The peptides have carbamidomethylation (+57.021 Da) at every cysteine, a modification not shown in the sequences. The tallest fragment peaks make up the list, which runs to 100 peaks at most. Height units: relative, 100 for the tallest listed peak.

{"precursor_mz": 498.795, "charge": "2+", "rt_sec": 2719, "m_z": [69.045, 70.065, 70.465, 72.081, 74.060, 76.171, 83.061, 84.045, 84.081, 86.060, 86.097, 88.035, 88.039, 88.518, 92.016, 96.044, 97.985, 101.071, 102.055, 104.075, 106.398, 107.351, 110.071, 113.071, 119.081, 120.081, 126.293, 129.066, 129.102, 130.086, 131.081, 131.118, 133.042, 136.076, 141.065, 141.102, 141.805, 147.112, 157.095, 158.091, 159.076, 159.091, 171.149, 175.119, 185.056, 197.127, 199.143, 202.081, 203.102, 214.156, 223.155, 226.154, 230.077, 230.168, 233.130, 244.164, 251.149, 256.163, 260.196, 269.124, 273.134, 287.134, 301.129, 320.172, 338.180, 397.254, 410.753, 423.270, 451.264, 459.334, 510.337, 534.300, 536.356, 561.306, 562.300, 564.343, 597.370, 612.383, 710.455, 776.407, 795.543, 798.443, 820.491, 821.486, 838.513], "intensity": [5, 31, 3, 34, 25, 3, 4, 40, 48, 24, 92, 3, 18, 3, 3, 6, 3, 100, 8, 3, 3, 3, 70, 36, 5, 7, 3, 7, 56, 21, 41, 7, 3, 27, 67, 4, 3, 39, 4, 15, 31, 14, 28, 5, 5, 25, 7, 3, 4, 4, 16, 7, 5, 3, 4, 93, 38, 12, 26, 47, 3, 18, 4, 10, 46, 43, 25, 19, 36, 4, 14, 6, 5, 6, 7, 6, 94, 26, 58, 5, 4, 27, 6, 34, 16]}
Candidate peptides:
1) GTQISLHLK | 99%
PTMs: none; Elemental formula: C44H77N13O13; Calculated mass: 995.5764 Da; Share of listed intensity explained: 65%; Bond coverage: 7 of 8; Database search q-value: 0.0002
Interpreted peaks: 74.060 is T immonium; 84.045 is Q-NH3 immonium; 84.081 is K-NH3 immonium; 86.097 is L/I immonium; 101.071 is Q immonium; 110.071 is H immonium; 129.102 is y1-H2O; 130.086 is y1-NH3; 131.081 is a2; 141.065 is b2-H2O; 147.112 is y1; 159.076 is b2; 223.155 is internal LH-CO; 251.149 is internal LH; 260.196 is y2; 269.124 is b3-H2O; 287.134 is b3; 320.172 is internal SLH-H2O; 338.180 is internal SLH; 397.254 is y3; 410.753 is y7-H2O²⁺; 451.264 is internal ISLH; 510.337 is y4; 597.370 is y5; 710.455 is y6; 821.486 is y7-NH3; 838.513 is y7

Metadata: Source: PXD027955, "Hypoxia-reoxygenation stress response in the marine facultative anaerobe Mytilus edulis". The biological material was derived from Mytilus edulis. Sample details: material: digestive gland mitochondria; extract: phosphoprotein enrichment; treatment: hypoxia-reoxygenation (10 min anoxia, 15 min reoxygenation). Digested with trypsin. The data come from Q Exactive.